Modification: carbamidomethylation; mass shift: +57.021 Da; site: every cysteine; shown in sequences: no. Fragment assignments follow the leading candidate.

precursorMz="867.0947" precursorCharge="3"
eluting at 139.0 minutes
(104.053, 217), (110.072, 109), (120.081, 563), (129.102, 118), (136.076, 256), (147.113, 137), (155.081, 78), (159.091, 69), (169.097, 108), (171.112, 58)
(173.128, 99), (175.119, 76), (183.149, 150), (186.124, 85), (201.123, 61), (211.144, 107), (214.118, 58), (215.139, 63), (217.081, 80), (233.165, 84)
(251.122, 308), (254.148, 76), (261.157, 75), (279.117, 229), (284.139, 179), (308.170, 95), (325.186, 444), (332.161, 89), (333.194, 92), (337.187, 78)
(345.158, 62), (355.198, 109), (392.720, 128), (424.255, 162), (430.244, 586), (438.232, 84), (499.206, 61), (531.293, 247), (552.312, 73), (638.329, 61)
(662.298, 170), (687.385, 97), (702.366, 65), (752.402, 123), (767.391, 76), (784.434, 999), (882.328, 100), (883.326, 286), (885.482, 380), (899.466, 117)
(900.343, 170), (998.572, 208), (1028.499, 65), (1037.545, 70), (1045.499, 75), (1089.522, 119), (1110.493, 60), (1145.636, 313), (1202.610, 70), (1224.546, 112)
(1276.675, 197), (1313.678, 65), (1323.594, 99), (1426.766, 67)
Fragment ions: y1 147.113, y2 333.194, y3 430.244, y4 531.293, y6 687.385, y7 784.434, y7++ 392.720, y8 885.482, y9 998.572, y10 1145.636, y11 1276.675, b2 279.117, b8 900.343, b10 1110.493, b11 1224.546, b12 1323.594, y1-H2O 129.102, b8-NH3 883.326, a2 251.122, int. PG 155.081, int. AP 169.097, int. VT-CO 173.128, int. PI-CO 183.149, int. NV-CO 186.124, int. VT 201.123, int. PI 211.144, int. NV 214.118, int. LT 215.139, int. FL-CO 233.165, int. PGV 254.148, int. FL 261.157, int. PW 284.139, int. PIN 325.186, int. NVM 345.158, int. TPGV 355.198, int. PINV 424.255, int. PGVTPW 638.329, int. PINVMF 702.366, imm. M 104.053, imm. F 120.081, imm. Y 136.076, imm. W 159.091
Best match: MFYDNTGAPINVMFLTPGVTPWK (confidence 99%)
Modifications: none
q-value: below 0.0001
From protein: Acid sphingomyelinase-like phosphodiesterase 3b (Smpdl3b, P58242)
Position in protein: 285-307
Species: Mus musculus
Residues the ladder does not order: M1-F2, Y3-A8, P9-I10, G18-V19

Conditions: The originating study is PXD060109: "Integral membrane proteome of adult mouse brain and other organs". The sample analysed here came from Mus musculus. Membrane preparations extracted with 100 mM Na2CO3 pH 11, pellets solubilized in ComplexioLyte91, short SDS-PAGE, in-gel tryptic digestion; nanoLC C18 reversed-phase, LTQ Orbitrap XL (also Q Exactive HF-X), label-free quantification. Conditions of this sample: genotype: wild type; material: intestine; extract: integral membrane fraction (carbonate-extracted); time: adult. For digestion, trypsin was used.